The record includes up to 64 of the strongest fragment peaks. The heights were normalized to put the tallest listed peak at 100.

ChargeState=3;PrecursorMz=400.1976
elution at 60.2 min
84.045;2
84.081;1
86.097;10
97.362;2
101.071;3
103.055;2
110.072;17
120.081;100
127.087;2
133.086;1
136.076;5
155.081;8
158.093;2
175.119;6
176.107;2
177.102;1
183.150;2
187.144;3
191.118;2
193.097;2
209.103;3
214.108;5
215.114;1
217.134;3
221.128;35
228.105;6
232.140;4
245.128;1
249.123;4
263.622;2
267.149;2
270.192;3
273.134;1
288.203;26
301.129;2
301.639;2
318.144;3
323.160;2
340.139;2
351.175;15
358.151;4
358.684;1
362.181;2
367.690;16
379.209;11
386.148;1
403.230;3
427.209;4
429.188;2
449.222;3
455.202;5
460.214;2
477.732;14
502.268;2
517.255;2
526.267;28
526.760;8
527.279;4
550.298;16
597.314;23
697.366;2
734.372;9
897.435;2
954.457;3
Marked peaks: y1 +R = 175.119, y2 +G = 232.140, y3 +F = 379.209, y5 +AF = 597.314, y6 +H = 734.372, y6²⁺ = 367.690, y7 +Y = 897.435, y7²⁺ = 449.222, y8 +G = 954.457, y8²⁺ = 477.732, y9³⁺ +P = 351.175, b2 +FP = 245.128, b5²⁺ +GYH = 301.639, y1-NH3 = 158.093, y2-NH3 = 215.114, y3-NH3 = 362.181, a2 = 217.134, internal PG-CO = 127.087, internal PG = 155.081, internal HA = 209.103, internal YH-CO = 273.134, internal YH = 301.129, internal PGY = 318.144, internal GYH = 358.151, internal GYHA = 429.188, internal PGYH = 455.202, Imm-H = 110.072, Imm-F = 120.081, Imm-Y = 136.076
Leading candidate: FPGYHAFFGR
Reliability: 99%
Chemical formula: C60H75N15O12
Calculated mass: 1197.5720 Da
Precursor error: -0.8 ppm
Bonds covered: 8 of 9
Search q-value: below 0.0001
Protein: Aminotransferase (Pden_3984, A1B956)
Observed mass: 1197.571 Da

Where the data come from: Derived from Paracoccus denitrificans SD1. Recorded for this sample: material: cells. The sample was digested using trypsin. Data were collected with HCD fragmentation on Orbitrap Exploris 480.